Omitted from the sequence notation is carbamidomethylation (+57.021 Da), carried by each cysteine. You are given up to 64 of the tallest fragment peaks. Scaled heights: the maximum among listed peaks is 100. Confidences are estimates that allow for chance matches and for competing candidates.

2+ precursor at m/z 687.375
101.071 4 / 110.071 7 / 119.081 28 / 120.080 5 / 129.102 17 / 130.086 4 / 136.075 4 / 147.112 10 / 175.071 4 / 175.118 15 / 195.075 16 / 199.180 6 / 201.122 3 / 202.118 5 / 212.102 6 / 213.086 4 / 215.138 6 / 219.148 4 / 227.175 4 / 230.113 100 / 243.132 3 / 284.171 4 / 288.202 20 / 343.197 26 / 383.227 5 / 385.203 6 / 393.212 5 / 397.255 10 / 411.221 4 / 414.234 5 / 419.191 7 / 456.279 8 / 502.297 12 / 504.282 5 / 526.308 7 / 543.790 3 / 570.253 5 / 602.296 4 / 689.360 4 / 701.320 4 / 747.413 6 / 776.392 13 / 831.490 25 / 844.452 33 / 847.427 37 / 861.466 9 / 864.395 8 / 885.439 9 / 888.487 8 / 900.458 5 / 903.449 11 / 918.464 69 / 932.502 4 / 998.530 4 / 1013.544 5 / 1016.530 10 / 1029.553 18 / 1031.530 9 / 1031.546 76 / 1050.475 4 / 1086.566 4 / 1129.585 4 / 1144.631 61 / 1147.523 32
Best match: TQILAASYELHK (confidence 0.99)
Calculated mass: 1372.7351 Da | Matched intensity: 58% | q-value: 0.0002 | Order not fixed by the main ion series: T1-Q2, Y8-E9
Ion assignments:
Q immonium	101.071
H immonium	110.071
y1-18	129.102
y1-17	130.086
Y immonium	136.075
y1	147.112
internal IL-28	199.180
a2	202.118
b2-18	212.102
b2-17	213.086
internal EL-28	215.138
internal IL	227.175
b2	230.113
internal EL	243.132
y2	284.171
b3	343.197
y3	397.255
b4	456.279
y5	689.360
y6	776.392
y7	847.427
y8-18	900.458
y8	918.464
y9-18	1013.544
y9	1031.546
y10	1144.631

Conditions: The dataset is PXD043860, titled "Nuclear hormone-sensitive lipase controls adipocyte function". The sample is from Homo sapiens. The proteins had been digested by trypsin. MS/MS acquired on Q Exactive. Fragment m/z values are singly charged equivalents where a charge could be assigned, and as recorded otherwise.